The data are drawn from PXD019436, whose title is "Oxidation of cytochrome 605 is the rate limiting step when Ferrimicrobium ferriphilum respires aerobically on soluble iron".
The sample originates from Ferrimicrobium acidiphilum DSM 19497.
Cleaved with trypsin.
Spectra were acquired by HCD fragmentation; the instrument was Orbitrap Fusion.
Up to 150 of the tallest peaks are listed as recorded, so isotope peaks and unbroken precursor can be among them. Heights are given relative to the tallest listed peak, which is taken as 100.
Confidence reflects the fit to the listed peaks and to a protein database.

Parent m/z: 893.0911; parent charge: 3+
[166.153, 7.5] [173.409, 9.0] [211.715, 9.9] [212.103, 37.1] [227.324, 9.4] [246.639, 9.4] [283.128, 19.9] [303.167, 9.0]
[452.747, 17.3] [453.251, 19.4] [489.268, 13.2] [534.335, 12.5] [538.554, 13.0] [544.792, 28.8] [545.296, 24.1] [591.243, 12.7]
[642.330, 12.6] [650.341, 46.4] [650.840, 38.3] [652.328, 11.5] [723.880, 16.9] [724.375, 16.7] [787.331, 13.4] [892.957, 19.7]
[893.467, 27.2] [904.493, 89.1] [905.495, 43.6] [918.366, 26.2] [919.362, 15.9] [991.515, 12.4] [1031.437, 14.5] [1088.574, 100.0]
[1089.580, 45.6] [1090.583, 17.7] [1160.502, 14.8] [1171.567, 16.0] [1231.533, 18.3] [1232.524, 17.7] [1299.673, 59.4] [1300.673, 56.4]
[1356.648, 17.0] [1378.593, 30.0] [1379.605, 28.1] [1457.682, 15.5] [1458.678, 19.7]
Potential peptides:
  YEDPNPAMLEAFPNPSPGTDFVIR	0.90
Modified residues: none | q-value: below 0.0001 | Source protein: NADPH-dependent 7-cyano-7-deazaguanine reductase (queF, A0A0D8FRC6) | Taxon: Ferrimicrobium acidiphilum | Observed mass: 2676.251 Da
Labelled peaks:
- y10, 1088.574
- y8, 904.493
- y12, 1299.673
- y12 isotope, 1300.673
- y12++, 650.341
- y10 isotope, 1089.580
- y8 isotope, 905.495
- y12++ isotope, 650.840
- internal PN, 212.103
- b12, 1378.593
- y10++, 544.792
- b12 isotope, 1379.605
- b8, 918.366
- y10++ isotope, 545.296
- y8++ isotope, 453.251
- b11, 1231.533
- y10 2nd isotope, 1090.583
- y8++, 452.747
- y13++, 723.880
- y13++ isotope, 724.375
- b8 isotope, 919.362
- b10, 1160.502
- b9, 1031.437
- b7, 787.331
- y4, 534.335
- y9, 991.515
Probable second peptide in the scan: LTITNADYQIYLNDK [z=2] - y4 489.268, y5 652.328, y9 1171.567, y11 1356.648